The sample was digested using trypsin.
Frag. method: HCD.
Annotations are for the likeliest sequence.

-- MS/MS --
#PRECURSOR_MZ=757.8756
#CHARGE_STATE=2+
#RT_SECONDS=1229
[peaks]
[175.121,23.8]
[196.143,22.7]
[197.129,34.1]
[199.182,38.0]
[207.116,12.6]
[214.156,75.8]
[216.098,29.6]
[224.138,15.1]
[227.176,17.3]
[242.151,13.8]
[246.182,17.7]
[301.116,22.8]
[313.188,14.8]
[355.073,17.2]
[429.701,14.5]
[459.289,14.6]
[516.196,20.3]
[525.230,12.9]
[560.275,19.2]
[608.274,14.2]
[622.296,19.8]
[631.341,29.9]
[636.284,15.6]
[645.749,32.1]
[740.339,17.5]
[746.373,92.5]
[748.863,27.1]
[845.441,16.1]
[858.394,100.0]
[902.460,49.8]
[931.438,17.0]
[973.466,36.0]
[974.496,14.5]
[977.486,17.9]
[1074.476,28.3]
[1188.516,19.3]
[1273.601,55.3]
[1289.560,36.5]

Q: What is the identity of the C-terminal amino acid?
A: Lysine, K.

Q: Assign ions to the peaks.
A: 246.182 is y2, 459.289 is y4, 631.341 is y6, 746.373 is y7, 845.441 is y8, 902.460 is y9, 1273.601 is y13, 242.151 is b2, 313.188 is b3, 224.138 is b2-H2O, 525.230 is b5-NH3, 214.156 is a2, 748.863 is p-H2O++, 301.116 is int(ADN)

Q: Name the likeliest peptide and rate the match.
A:
#1 QIADNAGVN(deam)GDNVVK, probability 99%